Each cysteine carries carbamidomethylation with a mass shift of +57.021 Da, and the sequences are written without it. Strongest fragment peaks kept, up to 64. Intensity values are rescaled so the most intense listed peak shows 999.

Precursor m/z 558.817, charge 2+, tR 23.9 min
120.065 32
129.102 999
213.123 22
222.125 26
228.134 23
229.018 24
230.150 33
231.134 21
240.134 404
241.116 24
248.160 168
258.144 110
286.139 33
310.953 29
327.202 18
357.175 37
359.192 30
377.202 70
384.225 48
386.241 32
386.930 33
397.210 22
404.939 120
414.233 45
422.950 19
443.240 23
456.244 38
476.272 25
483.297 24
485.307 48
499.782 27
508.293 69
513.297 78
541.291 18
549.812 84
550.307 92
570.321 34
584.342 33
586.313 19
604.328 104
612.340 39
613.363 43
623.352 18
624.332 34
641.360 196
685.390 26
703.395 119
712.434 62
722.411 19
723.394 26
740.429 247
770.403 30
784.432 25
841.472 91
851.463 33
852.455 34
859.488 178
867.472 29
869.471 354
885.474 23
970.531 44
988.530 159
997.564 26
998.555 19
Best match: KEGVVGAVEKT (confident)
Mods: none
Formula: C48H85N13O17
Cleavages seen: 9 of 10
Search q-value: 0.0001
From protein: Gamma-synuclein (SNCG, O76070)
Taxon: Homo sapiens
Measured neutral mass: 1115.619 Da
Residues the ladder does not order: G3-V4
Peak assignments: 240.134 -> b2-H2O, 869.471 -> b9, 740.429 -> b8, 641.360 -> b7, 859.488 -> y9, 248.160 -> y2, 988.530 -> y10, 703.395 -> y7, 258.144 -> b2, 604.328 -> y6, 550.307 -> p-NH3++, 841.472 -> y9-H2O, 549.812 -> p-H2O++, 513.297 -> b5, 377.202 -> y3, 712.434 -> a8, 485.307 -> a5, 414.233 -> b4, 613.363 -> a7, 357.175 -> internal GAVE, 624.332 -> b7-NH3, 570.321 -> b6, 230.150 -> a2, 286.139 -> internal EGV, 851.463 -> b9-H2O, 120.065 -> y1, 386.241 -> a4, 359.192 -> y3-H2O, 997.564 -> b10, 685.390 -> y7-H2O, 476.272 -> y4, 241.116 -> b2-NH3, 228.134 -> internal VGA, 397.210 -> b4-NH3, 231.134 -> y2-NH3, 722.411 -> b8-H2O, 586.313 -> y6-H2O, 327.202 -> internal VVGA, 623.352 -> b7-H2O

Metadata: The sample was taken from Homo sapiens. 1% sarkosyl extraction of frontal cortex, 100,000g pellet, trypsin or Lys-N digestion, stable isotope labelled standards, label-free LC-MS/MS on Orbitrap. Proteins were proteolysed with Lys-N. The instrument was Orbitrap Eclipse, and the fragmentation method was HCD.